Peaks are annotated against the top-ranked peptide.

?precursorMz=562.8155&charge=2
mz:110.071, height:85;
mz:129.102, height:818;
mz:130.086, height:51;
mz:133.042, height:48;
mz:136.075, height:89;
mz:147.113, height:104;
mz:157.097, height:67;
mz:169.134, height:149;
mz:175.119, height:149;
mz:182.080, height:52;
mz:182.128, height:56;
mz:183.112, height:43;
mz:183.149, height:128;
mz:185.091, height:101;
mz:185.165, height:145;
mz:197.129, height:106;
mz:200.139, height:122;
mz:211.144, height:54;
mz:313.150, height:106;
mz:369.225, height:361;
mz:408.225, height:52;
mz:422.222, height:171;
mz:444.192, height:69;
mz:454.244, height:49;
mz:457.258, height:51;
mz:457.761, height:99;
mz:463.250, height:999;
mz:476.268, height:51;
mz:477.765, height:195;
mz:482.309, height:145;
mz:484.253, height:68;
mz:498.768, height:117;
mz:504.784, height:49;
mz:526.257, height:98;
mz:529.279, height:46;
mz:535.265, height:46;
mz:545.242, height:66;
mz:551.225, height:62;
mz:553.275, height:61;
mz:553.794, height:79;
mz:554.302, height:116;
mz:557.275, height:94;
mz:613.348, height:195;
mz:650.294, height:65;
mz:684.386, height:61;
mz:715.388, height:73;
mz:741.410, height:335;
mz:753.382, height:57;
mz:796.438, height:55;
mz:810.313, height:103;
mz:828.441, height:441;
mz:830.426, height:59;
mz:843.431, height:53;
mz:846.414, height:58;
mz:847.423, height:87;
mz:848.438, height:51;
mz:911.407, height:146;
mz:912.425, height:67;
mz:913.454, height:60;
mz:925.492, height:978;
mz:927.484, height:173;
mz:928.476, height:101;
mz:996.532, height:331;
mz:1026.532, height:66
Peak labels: y(1) +R = 175.119, y(3) +PP = 369.225, y(4) +L = 482.309, y(5) +M = 613.348, y(6) +A = 684.386, y(7) +G = 741.410, y(8) +S = 828.441, y(9) +P = 925.492, y(9)++ = 463.250, y(10) +A = 996.532, y(10)++ = 498.768, b(2) +KA = 200.139, y(9)-H2O++ = 454.244, b(2)-H2O = 182.128, b(2)-NH3 = 183.112, precursor-NH3++ = 554.302, internal PS-CO = 157.097, internal LP-CO = 183.149, internal PS = 185.091, internal LP = 211.144, internal APSG = 313.150, internal PSGAM = 444.192, internal PSGAML = 557.275
First choice: KAPSGAMLPPR
Est. probability: 0.99
Modifications: none; Molecular formula: C49H85N15O13S; Precursor mass error: -0.7 ppm; Share of listed intensity explained: 55%; Bonds covered: 9 of 10; Residues the ladder does not order: none

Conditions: Ions fragmented via HCD. The peptides are synthetic standards.